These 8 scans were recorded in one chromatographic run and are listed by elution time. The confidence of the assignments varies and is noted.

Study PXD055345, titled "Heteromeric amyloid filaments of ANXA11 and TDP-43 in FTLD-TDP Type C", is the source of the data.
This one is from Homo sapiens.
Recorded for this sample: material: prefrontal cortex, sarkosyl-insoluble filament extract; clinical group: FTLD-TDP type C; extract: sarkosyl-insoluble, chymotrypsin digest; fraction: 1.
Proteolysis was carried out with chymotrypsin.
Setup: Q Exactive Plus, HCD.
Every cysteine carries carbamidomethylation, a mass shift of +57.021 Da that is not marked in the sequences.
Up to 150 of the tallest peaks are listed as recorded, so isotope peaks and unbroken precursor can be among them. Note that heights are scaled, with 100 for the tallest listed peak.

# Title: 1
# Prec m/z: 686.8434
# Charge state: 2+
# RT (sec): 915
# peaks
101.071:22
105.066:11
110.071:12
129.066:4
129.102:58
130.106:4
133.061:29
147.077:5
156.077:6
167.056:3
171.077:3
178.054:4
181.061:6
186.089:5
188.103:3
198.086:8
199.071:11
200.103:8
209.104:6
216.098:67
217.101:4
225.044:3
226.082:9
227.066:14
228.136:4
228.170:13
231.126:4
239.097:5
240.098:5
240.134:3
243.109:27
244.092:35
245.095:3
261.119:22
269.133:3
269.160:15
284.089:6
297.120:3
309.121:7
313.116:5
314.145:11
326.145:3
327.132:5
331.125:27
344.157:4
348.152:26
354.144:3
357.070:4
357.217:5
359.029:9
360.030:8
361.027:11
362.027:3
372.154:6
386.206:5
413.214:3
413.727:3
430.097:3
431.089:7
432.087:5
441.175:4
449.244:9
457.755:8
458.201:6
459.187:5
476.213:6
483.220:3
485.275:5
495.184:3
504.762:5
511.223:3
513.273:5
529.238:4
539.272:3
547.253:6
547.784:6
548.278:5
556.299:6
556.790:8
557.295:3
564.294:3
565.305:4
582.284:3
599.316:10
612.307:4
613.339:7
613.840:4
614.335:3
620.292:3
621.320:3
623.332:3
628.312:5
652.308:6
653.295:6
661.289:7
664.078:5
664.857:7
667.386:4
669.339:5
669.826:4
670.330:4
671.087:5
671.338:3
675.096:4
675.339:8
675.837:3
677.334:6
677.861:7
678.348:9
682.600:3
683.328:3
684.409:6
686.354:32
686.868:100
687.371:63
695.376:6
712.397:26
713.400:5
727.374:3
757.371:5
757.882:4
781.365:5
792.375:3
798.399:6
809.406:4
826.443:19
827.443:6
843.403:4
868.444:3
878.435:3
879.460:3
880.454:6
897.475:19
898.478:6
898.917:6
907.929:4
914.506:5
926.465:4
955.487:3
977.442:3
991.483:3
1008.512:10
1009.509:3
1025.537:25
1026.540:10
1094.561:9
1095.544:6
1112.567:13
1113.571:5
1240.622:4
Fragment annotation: 133.061 = y1 +N, 261.119 = y2 +Q, 348.152 = y3 +S, 476.213 = y4 +Q, 547.253 = y5 +A, 661.289 = y6 +N, 228.170 = b2 +VK, 357.217 = b3 +E, 485.275 = b5 +GA, 599.316 = b6 +N, 712.397 = b7 +I, 826.443 = b8 +N, 413.727 = b8(2+), 897.475 = b9 +A, 449.244 = b9(2+), 1025.537 = b10 +Q, 513.273 = b10(2+), 1112.567 = b11 +S, 556.790 = b11(2+), 1240.622 = b12 +Q, 243.109 = y2-H2O, 244.092 = y2-NH3, 331.125 = y3-NH3, 458.201 = y4-H2O, 459.187 = y4-NH3, 529.238 = y5-H2O, 628.312 = y12-H2O(2+), 582.284 = b6-NH3, 695.376 = b7-NH3, 809.406 = b8-NH3, 879.460 = b9-H2O, 880.454 = b9-NH3, 1008.512 = b10-NH3, 504.762 = b10-NH3(2+), 1094.561 = b11-H2O, 1095.544 = b11-NH3, 547.784 = b11-H2O(2+), 548.278 = b11-NH3(2+), 612.307 = b12-NH3(2+), 684.409 = a7, 129.066 = internal-GA, 186.089 = internal-AN, 188.103 = internal-QS-CO, 198.086 = internal-QS-H2O, 200.103 = internal-AQ, 216.098 = internal-QS, 228.136 = internal-NI, 314.145 = internal-NAQ, 326.145 = internal-QSQ-H2O, 344.157 = internal-QSQ, 372.154 = internal-EGAN, 386.206 = internal-KEGA, 413.214 = internal-ANIN, 101.071 = immonium Q, 217.101 = internal-QS+i, 245.095 = y2-NH3+i, 557.295 = b11(2+)+i, 713.400 = b7+i, 827.443 = b8+i, 898.478 = b9+i, 1009.509 = b10-NH3+i, 1026.540 = b10+i, 1113.571 = b11+i
Top hit: VKEGANINAQSQN
P(correct): 90%
Chemical formula: C55H93N19O22
Intensity explained: 48%

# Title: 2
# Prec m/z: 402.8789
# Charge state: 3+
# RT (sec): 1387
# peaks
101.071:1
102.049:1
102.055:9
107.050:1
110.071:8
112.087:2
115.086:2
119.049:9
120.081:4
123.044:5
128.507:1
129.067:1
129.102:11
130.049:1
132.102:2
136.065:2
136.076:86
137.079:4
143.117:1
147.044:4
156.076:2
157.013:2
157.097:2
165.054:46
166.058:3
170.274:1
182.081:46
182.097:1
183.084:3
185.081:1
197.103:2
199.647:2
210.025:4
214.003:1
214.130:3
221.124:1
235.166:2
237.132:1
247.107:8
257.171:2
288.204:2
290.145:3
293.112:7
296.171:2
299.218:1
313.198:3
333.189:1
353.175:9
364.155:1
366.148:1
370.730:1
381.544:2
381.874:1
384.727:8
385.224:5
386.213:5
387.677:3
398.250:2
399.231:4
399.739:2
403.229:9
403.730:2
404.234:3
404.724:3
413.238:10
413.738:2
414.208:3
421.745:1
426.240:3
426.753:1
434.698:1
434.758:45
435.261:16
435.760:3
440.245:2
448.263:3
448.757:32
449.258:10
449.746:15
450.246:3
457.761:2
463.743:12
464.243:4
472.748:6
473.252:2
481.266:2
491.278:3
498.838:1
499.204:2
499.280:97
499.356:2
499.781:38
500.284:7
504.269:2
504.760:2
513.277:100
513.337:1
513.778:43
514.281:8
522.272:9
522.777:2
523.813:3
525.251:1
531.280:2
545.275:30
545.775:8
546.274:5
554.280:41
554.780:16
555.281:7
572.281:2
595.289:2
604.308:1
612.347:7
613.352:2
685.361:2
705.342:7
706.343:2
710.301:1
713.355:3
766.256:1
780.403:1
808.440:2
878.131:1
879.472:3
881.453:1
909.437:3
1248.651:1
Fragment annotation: 182.081 = y1 +Y, 595.289 = y5, 554.280 = y10(2+), 157.097 = b2 +VG, 313.198 = b3 +R, 612.347 = b6 +IAD, 384.727 = b7(2+) +R, 413.238 = b8(2+) +G, 448.757 = b9(2+) +A, 513.277 = b10(2+) +E, 293.112 = y2-H2O, 545.275 = y10-H2O(2+), 296.171 = b3-NH3, 808.440 = b8-NH3, 404.724 = b8-NH3(2+), 879.472 = b9-NH3, 440.245 = b9-NH3(2+), 504.269 = b10-H2O(2+), 504.760 = b10-NH3(2+), 129.102 = a2, 101.071 = internal-GA-CO, 129.067 = internal-GA, 214.130 = internal-GR, 398.250 = internal-GRIA, 414.208 = internal-RGAE, 102.055 = immonium E, 112.087 = immonium R-NH3, 136.076 = immonium Y, 137.079 = immonium Y+i, 183.084 = y1+i, 413.738 = b8(2+)+i, 449.258 = b9(2+)+i, 513.778 = b10(2+)+i, 514.281 = b10(2+)+2i, 545.775 = y10-H2O(2+)+i, 546.274 = y10-H2O(2+)+2i, 554.780 = y10(2+)+i, 555.281 = y10(2+)+2i, 613.352 = b6+i
Top hit: VGRIADRGAEY
P(correct): 99%
Chemical formula: C51H83N17O17
Intensity explained: 52%
Source protein: Splicing factor 3B subunit 1 (SF3B1, O75533)
Residues: 1039-1049

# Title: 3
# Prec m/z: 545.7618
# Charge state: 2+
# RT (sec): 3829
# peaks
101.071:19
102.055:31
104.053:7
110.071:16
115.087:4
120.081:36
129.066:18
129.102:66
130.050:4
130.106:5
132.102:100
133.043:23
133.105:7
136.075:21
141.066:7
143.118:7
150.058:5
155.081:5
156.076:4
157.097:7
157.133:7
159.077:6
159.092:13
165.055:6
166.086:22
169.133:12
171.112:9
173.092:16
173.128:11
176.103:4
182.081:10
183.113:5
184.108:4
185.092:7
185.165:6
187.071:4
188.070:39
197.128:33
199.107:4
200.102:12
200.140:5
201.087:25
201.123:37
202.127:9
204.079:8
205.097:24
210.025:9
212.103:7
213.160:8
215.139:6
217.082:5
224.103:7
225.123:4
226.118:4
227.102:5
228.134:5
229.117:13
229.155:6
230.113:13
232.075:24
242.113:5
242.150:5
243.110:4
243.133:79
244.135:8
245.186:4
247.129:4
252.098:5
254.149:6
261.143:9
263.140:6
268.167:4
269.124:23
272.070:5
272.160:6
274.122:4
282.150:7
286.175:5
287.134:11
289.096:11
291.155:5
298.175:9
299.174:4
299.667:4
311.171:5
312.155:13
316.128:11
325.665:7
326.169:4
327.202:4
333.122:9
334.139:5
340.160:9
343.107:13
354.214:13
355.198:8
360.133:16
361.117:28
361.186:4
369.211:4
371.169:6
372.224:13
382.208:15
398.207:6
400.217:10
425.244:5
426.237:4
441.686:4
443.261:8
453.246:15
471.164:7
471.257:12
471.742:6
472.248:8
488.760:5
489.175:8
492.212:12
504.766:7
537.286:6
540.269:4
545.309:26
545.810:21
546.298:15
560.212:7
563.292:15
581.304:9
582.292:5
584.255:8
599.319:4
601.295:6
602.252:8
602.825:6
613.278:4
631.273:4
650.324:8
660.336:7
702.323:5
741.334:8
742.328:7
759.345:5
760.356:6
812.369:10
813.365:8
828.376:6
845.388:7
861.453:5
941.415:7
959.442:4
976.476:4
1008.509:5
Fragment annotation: 132.102 = y1 +L, 261.143 = y2 +E, 492.212 = y4 +CA, 129.066 = b2 +GA, 230.113 = b3 +T, 287.134 = b4 +G, 400.217 = b5 +L, 471.257 = b6 +A, 599.319 = b7 +Q, 759.345 = b8 +C, 243.133 = y2-H2O, 212.103 = b3-H2O, 269.124 = b4-H2O, 382.208 = b5-H2O, 453.246 = b6-H2O, 581.304 = b7-H2O, 582.292 = b7-NH3, 741.334 = b8-H2O, 812.369 = b9-H2O, 941.415 = b10-H2O, 101.071 = a2, 372.224 = a5, 443.261 = a6, 242.150 = internal-GLA, 254.149 = internal-TGL-H2O, 272.160 = internal-TGL, 343.107 = internal-CAE-H2O, 360.133 = internal-AQC, 361.117 = internal-CAE, 489.175 = internal-QCAE, 102.055 = immonium E, 133.043 = immonium C(cam), 133.105 = y1+i, 244.135 = y2-H2O+i, 813.365 = b9-H2O+i
Top hit: GATGLAQCAEL
P(correct): 99%
Chemical formula: C44H75N13O17S
Intensity explained: 35%
Source protein: Sterol carrier protein 2 (SCP2, P22307)
Residues: 358-368

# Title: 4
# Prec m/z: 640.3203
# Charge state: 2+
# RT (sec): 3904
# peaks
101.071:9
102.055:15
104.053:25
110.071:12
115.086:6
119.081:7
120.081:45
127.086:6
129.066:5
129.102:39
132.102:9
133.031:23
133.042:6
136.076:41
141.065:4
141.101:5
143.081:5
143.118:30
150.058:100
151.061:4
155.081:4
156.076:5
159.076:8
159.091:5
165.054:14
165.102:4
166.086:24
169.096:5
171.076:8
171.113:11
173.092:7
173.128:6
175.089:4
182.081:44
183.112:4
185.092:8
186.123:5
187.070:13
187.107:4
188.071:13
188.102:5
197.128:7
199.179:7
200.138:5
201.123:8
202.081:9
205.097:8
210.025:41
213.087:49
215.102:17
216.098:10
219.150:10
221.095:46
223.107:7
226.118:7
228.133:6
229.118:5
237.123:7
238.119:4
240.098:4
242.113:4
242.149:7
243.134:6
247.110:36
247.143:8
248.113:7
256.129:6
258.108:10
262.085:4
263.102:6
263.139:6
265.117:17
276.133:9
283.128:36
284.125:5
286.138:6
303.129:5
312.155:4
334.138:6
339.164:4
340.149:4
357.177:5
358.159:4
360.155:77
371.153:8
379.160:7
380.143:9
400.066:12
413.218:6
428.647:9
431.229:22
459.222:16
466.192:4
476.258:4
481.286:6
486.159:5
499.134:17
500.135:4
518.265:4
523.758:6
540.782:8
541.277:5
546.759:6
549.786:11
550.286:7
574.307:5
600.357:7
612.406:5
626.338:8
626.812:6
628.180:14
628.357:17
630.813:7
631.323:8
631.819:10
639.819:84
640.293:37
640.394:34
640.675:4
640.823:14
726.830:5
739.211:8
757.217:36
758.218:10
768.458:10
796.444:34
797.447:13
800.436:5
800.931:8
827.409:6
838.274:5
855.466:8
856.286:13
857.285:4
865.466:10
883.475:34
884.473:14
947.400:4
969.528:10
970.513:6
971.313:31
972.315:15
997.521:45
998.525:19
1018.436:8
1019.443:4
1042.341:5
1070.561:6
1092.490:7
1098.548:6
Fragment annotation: 182.081 = y1 +Y, 283.128 = y2 +T, 171.113 = b2 +GL, 228.133 = b3 +G, 481.286 = b5 +PR, 628.357 = b6 +F, 796.444 = b8 +PA, 883.475 = b9 +S, 997.521 = b10 +N, 549.786 = b11(2+) +T, 265.117 = y2-H2O, 379.160 = y3-H2O, 380.143 = y3-NH3, 466.192 = y4-H2O, 546.759 = y10-NH3(2+), 865.466 = b9-H2O, 540.782 = b11-H2O(2+), 143.118 = a2, 200.138 = a3, 600.357 = a6, 969.528 = a10, 631.323 = precursor-H2O(2+), 238.119 = internal-PAS-H2O, 256.129 = internal-PAS, 303.129 = internal-SNT, 120.081 = immonium F, 136.076 = immonium Y, 550.286 = b11(2+)+i, 797.447 = b8+i, 884.473 = b9+i, 998.525 = b10+i
Top hit: GLGPRFPASNTY
P(correct): 90%
Chemical formula: C58H86N16O17
Intensity explained: 26%
Source protein: Syntaphilin (SNPH, O15079)
Residues: 282-293

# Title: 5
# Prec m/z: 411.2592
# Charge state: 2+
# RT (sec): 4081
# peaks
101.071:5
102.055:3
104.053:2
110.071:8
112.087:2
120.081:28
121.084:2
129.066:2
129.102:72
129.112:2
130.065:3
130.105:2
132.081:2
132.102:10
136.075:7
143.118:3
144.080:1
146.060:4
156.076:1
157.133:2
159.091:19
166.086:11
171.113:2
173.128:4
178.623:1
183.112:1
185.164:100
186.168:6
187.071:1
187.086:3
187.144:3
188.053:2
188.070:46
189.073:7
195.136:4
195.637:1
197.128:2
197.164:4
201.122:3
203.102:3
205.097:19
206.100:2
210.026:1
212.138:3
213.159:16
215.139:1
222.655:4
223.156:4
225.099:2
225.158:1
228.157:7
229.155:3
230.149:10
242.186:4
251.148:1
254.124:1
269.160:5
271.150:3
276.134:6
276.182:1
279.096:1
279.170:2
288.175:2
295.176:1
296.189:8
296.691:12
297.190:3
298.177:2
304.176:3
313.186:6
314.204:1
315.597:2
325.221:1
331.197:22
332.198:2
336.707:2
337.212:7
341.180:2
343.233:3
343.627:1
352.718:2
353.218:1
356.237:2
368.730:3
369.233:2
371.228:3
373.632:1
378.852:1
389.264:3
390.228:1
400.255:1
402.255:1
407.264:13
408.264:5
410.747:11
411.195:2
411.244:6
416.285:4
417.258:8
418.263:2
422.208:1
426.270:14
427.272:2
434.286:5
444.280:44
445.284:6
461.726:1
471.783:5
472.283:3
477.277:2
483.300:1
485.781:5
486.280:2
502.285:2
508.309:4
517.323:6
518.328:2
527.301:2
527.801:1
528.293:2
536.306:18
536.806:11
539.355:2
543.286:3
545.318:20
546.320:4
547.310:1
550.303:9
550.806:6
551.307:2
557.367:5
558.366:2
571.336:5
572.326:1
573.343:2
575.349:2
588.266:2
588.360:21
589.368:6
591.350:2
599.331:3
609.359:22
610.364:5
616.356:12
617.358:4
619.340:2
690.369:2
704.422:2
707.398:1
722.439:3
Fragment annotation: 166.086 = y1 +F, 279.170 = y2 +I, 407.264 = y3 +K, 508.309 = y4 +T, 609.359 = y5 +T, 722.439 = y6 +I, 213.159 = b2 +VI, 314.204 = b3 +T, 591.350 = y5-H2O, 352.718 = y6-H2O(2+), 185.164 = a2, 402.255 = precursor-H2O(2+), 313.186 = internal-TTK-H2O, 325.221 = internal-TKI-H2O, 331.197 = internal-TTK, 343.233 = internal-TKI, 444.280 = internal-ITTK, 120.081 = immonium F, 121.084 = immonium F+i, 186.168 = a2+i, 332.198 = internal-TTK+i, 408.264 = y3+i, 445.284 = internal-ITTK+i, 610.364 = y5+i
Top hit: VITTKIF
P(correct): 98%
Chemical formula: C40H68N8O10
Intensity explained: 33%

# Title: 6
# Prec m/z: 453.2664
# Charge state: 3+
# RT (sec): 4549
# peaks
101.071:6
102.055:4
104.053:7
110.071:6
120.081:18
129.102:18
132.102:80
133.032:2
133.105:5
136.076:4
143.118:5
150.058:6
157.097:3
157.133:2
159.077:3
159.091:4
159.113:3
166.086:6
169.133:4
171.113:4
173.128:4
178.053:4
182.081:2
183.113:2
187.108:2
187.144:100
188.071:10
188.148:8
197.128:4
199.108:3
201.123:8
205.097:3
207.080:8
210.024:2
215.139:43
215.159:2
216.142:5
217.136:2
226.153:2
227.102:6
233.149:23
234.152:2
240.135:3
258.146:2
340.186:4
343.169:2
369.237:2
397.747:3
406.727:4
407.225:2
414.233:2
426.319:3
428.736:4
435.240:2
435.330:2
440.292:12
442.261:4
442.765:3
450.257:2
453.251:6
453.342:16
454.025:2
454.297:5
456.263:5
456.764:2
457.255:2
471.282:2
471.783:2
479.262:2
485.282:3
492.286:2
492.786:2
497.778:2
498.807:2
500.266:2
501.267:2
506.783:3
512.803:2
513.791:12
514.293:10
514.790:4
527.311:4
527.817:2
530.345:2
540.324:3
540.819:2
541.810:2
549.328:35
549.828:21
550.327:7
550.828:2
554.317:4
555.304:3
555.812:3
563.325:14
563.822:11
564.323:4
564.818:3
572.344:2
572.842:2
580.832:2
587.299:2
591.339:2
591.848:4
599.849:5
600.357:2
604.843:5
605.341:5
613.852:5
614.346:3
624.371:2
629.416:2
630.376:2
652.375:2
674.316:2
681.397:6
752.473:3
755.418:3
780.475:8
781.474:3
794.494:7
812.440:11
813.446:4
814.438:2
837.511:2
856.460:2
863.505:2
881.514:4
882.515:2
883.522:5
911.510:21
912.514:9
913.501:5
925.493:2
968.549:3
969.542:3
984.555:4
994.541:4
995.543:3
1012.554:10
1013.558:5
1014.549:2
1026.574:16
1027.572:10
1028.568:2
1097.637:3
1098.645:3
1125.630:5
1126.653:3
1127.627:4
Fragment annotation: 132.102 = y1 +L, 233.149 = y2 +T, 215.139 = b2 +TL, 630.376 = b5 +MKR, 856.460 = b7 +PE, 428.736 = b7(2+), 969.542 = b8 +L, 485.282 = b8(2+), 1026.574 = b9 +G, 513.791 = b9(2+), 1125.630 = b10 +V, 563.325 = b10(2+), 613.852 = b11(2+) +T, 197.128 = b2-H2O, 456.263 = b4-H2O, 457.255 = b4-NH3, 554.317 = b10-H2O(2+), 604.843 = b11-H2O(2+), 187.144 = a2, 129.102 = internal-GV-CO, 143.118 = internal-LG-CO, 157.097 = internal-GV, 171.113 = internal-LG, 173.128 = internal-VT-CO, 183.113 = internal-VT-H2O, 199.108 = internal-PE-CO, 201.123 = internal-VT, 227.102 = internal-PE, 240.135 = internal-GVT-H2O, 258.146 = internal-GVT, 340.186 = internal-PEL, 102.055 = immonium E, 104.053 = immonium M, 133.105 = y1+i, 188.148 = a2+i, 216.142 = b2+i, 234.152 = y2+i, 514.293 = b9(2+)+i, 514.790 = b9(2+)+2i, 563.822 = b10(2+)+i, 564.323 = b10(2+)+2i, 605.341 = b11-H2O(2+)+i, 1027.572 = b9+i, 1028.568 = b9+2i
Top hit: TLMKRPELGVTL
P(correct): 95%
Chemical formula: C60H108N16O17S
Intensity explained: 51%
Source protein: Glycogenin-1 (GYG1, P46976)
Residues: 73-84

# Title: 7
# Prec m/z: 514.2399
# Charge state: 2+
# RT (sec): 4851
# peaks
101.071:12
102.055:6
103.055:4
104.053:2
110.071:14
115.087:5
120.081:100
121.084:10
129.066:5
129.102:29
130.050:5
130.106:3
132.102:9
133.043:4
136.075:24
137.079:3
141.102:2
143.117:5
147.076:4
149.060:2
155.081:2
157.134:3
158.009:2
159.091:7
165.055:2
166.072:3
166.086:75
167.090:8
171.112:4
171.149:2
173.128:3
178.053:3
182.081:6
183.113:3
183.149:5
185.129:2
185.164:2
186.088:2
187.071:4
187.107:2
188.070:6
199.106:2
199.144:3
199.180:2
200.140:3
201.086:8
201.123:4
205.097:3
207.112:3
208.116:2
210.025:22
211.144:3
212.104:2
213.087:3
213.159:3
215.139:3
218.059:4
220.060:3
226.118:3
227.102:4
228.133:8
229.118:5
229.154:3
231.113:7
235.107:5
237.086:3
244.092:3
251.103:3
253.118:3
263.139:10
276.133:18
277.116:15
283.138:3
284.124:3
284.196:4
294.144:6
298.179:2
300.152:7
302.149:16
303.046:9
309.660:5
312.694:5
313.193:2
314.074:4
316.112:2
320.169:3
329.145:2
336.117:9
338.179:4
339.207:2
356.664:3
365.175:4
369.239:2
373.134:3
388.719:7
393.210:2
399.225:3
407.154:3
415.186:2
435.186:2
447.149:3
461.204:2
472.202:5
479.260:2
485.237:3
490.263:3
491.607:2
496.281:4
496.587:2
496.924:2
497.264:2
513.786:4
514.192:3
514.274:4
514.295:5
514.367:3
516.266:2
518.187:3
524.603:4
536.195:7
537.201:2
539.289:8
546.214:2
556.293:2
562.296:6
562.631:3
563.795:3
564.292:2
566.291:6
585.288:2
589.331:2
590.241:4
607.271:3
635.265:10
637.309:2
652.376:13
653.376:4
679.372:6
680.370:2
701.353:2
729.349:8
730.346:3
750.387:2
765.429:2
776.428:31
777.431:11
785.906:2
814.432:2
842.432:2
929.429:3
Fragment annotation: 166.086 = y1 +F, 294.144 = y2 +Q, 393.210 = y3 +V, 336.117 = b3 +YGD, 407.154 = b4 +A, 536.195 = b5 +E, 635.265 = b6 +V, 276.133 = y2-H2O, 277.116 = y2-NH3, 518.187 = b5-H2O, 607.271 = a6, 244.092 = internal-GDA, 300.152 = internal-AEV, 316.112 = internal-DAE, 373.134 = internal-GDAE, 399.225 = internal-AEVV, 101.071 = immonium Q, 102.055 = immonium E, 120.081 = immonium F, 136.075 = immonium Y, 121.084 = immonium F+i, 137.079 = immonium Y+i, 167.090 = y1+i, 537.201 = b5+i
Top hit: YGDAEVVQF
P(correct): 95%
Chemical formula: C47H66N10O16
Intensity explained: 38%
Source protein: Protein TANC2 (TANC2, Q9HCD6)
Residues: 1176-1184

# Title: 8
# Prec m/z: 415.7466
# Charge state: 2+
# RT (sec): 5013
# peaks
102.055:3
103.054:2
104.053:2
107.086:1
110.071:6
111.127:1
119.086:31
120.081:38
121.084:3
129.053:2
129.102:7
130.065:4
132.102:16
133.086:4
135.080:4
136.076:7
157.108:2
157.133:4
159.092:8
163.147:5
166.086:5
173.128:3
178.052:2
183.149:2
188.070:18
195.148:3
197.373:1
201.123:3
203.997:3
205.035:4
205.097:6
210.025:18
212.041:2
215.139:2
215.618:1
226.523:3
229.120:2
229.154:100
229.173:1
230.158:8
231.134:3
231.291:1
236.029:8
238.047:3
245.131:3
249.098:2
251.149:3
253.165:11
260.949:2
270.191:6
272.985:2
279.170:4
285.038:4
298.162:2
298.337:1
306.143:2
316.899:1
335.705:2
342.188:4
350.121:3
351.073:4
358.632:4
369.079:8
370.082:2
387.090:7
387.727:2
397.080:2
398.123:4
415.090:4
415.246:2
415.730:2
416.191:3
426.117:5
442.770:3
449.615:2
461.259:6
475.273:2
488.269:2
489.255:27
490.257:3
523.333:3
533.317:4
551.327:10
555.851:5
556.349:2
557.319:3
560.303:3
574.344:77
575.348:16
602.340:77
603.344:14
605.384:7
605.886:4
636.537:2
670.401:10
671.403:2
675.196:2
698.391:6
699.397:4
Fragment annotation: 132.102 = y1 +L, 229.154 = y2 +P, 342.188 = b3 +RQG, 489.255 = b4 +F, 245.131 = b4(2+), 602.340 = b5 +L, 461.259 = a4, 574.344 = a5, 120.081 = immonium F, 121.084 = immonium F+i, 230.158 = y2+i, 490.257 = b4+i, 575.348 = a5+i, 603.344 = b5+i
Top hit: RQGFLPL
P(correct): 50%